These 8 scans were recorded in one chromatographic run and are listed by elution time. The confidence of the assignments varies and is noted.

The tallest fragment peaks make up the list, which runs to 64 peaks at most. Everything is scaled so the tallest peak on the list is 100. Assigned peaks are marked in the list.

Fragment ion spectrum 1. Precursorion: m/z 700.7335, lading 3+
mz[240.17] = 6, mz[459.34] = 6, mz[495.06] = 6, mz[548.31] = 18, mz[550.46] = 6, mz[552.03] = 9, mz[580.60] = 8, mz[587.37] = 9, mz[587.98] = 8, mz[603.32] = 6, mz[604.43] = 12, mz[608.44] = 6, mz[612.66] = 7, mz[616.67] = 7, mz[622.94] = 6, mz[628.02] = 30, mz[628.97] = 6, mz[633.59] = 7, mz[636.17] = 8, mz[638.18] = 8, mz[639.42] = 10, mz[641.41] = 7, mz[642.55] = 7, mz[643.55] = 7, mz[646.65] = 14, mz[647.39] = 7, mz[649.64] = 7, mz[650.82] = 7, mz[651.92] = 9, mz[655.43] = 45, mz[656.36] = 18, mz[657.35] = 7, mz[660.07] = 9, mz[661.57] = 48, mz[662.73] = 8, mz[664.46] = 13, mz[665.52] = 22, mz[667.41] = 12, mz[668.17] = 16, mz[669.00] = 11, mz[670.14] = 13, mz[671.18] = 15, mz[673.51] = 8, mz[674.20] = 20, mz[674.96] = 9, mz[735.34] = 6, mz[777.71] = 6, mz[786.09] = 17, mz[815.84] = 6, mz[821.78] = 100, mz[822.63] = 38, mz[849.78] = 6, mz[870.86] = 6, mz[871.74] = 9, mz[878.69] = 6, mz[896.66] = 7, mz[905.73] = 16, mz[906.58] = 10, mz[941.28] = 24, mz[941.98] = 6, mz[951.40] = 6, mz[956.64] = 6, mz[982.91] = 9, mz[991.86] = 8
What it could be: no confident match

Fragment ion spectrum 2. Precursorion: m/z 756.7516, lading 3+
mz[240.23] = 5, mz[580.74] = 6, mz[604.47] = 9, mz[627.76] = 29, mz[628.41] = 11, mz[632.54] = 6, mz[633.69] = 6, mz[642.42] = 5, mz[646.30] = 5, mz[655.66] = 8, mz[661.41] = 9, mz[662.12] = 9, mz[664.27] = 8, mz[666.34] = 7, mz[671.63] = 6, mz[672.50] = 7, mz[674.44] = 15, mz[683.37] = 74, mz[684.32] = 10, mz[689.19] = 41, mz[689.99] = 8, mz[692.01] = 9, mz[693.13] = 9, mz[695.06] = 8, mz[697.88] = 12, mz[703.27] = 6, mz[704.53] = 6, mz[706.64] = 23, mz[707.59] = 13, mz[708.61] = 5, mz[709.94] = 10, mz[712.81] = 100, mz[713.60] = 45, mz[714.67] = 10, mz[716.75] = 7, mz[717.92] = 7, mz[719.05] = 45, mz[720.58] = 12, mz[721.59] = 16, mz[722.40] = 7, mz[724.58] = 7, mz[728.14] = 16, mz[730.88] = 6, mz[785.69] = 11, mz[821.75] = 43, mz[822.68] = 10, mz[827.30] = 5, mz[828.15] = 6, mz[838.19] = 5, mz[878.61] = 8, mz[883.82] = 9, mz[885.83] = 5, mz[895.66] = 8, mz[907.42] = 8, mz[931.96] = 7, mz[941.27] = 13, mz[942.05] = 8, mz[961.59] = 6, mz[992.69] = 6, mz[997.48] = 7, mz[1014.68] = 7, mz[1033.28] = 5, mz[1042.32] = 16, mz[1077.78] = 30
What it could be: no confident match

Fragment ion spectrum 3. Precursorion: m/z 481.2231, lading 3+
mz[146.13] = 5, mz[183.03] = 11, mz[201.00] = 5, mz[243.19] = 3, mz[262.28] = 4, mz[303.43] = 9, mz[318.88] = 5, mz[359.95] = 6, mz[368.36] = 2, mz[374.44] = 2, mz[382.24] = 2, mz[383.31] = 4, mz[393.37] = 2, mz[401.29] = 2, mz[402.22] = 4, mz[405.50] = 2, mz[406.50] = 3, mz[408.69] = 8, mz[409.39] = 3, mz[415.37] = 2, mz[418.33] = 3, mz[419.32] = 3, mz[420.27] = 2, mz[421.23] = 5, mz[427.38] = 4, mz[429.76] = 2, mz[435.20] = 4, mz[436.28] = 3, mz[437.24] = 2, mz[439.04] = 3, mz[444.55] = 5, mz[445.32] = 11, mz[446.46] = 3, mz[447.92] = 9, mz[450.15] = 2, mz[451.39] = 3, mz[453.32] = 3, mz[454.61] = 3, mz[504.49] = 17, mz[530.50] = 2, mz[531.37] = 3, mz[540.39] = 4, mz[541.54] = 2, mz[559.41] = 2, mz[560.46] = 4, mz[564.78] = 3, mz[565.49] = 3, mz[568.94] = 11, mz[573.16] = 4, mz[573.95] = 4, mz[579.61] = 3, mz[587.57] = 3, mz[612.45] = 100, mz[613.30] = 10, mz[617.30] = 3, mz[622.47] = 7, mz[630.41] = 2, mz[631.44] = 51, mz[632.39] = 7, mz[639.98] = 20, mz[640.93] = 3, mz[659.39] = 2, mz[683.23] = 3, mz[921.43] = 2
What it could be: unknown

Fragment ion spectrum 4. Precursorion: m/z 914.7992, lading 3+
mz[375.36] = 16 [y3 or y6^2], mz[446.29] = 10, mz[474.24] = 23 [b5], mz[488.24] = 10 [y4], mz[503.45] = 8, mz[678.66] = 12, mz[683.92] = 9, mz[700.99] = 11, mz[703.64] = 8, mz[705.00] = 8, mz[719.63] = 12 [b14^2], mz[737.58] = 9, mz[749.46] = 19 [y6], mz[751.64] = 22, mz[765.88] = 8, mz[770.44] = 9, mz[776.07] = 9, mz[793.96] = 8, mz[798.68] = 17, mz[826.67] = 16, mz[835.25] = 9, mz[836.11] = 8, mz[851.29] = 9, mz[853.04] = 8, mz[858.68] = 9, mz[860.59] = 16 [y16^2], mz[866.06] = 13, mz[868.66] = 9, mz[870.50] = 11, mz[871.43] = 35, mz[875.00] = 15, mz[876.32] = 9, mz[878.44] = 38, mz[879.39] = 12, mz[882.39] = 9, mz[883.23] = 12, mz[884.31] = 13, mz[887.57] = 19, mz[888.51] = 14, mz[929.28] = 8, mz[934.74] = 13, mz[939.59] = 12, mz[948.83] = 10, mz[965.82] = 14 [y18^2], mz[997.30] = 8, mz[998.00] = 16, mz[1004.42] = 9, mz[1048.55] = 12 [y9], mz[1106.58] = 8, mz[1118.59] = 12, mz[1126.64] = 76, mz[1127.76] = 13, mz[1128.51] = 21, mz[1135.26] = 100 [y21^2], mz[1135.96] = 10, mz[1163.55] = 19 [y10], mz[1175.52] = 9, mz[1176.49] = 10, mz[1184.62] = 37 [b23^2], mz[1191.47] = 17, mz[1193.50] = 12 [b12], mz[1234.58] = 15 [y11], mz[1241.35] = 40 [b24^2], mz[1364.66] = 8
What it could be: {"DSTGLPNQLPAVMLAADNNANFLISR": "90%"}

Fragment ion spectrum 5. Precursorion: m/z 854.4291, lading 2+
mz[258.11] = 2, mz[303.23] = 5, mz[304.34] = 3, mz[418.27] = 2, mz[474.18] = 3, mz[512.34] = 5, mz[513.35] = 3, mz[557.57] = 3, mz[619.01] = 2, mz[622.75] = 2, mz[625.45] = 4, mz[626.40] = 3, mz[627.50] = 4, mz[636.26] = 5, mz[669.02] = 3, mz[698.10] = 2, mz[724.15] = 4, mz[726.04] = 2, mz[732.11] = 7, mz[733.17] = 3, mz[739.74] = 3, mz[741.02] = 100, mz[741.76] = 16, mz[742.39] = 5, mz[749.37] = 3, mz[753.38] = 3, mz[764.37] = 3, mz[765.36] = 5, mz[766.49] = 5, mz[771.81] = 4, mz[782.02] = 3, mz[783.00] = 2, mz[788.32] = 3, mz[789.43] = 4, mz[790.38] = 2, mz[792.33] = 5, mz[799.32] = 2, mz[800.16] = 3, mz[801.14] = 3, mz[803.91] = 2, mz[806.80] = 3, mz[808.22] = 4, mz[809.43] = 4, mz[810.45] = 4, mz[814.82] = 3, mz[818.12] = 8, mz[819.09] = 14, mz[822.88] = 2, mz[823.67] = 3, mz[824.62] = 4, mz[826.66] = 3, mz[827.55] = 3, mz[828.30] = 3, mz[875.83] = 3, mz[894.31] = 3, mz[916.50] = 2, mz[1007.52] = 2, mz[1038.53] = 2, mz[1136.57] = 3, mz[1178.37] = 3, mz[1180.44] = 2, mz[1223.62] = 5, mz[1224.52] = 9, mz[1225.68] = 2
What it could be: not identified

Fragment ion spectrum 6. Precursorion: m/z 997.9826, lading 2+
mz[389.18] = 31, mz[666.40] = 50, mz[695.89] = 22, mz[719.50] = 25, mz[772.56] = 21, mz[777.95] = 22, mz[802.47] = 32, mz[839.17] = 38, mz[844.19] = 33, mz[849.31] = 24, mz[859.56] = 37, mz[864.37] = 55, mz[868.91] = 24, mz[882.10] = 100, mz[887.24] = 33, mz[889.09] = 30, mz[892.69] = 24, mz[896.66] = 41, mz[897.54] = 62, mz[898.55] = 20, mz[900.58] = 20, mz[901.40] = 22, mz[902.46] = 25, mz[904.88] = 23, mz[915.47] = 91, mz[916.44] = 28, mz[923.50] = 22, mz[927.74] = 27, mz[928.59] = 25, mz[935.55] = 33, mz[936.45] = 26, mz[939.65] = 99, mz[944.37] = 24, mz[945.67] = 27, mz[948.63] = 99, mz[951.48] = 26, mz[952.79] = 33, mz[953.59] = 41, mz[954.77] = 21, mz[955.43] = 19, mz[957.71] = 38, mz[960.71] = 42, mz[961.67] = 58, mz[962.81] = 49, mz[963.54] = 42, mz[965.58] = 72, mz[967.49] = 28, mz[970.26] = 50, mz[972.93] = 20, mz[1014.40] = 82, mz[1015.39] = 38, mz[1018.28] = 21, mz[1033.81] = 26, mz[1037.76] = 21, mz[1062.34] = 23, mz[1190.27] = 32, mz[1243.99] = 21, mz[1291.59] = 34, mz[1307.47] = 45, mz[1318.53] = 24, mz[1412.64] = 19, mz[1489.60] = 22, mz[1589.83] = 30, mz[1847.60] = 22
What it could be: no reliable match

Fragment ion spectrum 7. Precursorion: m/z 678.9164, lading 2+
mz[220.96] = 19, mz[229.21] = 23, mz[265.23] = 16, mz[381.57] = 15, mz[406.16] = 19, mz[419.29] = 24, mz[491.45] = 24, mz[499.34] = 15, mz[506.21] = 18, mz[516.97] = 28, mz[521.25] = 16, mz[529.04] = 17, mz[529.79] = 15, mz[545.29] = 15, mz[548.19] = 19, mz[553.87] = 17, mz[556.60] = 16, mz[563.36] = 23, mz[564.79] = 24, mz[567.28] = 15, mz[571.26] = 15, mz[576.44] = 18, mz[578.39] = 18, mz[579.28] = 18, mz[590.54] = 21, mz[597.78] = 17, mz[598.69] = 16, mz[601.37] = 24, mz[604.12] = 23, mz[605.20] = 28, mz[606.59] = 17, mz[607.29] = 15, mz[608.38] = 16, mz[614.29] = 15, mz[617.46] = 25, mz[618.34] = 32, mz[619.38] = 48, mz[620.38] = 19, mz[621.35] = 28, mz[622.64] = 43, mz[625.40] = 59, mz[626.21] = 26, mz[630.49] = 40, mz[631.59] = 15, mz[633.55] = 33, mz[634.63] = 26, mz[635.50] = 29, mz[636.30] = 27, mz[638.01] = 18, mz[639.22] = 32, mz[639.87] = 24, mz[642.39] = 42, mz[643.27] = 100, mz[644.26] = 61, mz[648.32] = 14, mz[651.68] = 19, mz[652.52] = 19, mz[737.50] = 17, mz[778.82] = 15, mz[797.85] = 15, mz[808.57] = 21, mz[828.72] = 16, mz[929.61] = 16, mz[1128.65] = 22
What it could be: unknown

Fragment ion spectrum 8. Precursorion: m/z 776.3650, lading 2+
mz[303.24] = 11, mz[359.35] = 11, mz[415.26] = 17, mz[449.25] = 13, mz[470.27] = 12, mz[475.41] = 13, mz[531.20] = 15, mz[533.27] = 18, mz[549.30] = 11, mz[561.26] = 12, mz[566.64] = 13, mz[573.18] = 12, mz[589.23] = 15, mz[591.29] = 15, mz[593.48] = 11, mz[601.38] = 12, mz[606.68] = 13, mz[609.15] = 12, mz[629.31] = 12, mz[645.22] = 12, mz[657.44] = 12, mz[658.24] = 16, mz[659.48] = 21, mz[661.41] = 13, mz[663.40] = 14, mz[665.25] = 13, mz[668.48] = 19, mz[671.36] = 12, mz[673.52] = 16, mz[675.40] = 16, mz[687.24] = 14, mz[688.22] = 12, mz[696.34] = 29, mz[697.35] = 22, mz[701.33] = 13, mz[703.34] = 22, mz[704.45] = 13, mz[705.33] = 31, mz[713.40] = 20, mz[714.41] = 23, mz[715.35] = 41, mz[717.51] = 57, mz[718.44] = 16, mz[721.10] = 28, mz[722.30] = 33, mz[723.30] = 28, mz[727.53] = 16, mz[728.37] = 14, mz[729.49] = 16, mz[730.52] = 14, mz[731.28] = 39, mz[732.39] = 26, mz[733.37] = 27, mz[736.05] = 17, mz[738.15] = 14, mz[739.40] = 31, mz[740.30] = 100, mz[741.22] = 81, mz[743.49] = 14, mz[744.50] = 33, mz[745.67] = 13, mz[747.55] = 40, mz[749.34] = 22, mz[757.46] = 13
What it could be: unidentified

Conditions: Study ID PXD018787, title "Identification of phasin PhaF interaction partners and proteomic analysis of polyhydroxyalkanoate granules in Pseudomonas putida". Sample organism: Pseudomonas putida KT2440. Conditions of this sample: strain: KT2440; material: soluble cell lysate, Ni-Sepharose eluate; treatment: His6-PhaF bait pull-down; medium: M63 nitrogen-limited minimal medium with 15 mM sodium octanoate; time: 24 hours; extract: Ni-Sepharose affinity elution. Digestion protease: trypsin. How were the spectra acquired? On LTQ Orbitrap Velos, using CID. Fragment m/z values are accurate only to about 0.5.